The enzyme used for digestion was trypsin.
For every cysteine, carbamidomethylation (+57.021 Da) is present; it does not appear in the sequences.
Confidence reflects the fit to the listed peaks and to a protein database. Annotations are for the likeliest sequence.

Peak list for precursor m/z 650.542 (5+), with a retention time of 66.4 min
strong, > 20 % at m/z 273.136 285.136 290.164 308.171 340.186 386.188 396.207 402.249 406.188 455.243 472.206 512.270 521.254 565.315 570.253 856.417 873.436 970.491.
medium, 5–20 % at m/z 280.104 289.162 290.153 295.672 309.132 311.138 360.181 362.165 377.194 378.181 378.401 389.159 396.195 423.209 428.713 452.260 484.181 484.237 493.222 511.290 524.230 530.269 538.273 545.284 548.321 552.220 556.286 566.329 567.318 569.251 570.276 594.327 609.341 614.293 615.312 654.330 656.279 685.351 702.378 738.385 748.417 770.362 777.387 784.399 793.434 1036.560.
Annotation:
m/z 289.162: y2
m/z 290.164: b3-18
m/z 308.171: b3
m/z 309.132: int(GNH)
m/z 340.186: int(PEL)
m/z 402.249: y3
m/z 406.188: int(PGNH)
m/z 428.713: y7-17^2
m/z 455.243: b4
m/z 538.273: b5-18
m/z 556.286: b5
m/z 565.315: y4
m/z 569.251: int(PGNHY)
m/z 685.351: y5-17
m/z 702.378: y5
m/z 784.399: b7
m/z 856.417: y7-17
m/z 873.436: y7
m/z 970.491: y8
Candidates, best first:
  GLHFTLDYPELLTHSGPSILSPGNHYINR (0.90)
Chemical formula: C148H222N40O43
Monoisotopic mass: 3247.6414 Da
Cleavages seen: 10 of 28
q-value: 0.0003
Measured neutral mass: 3247.674 Da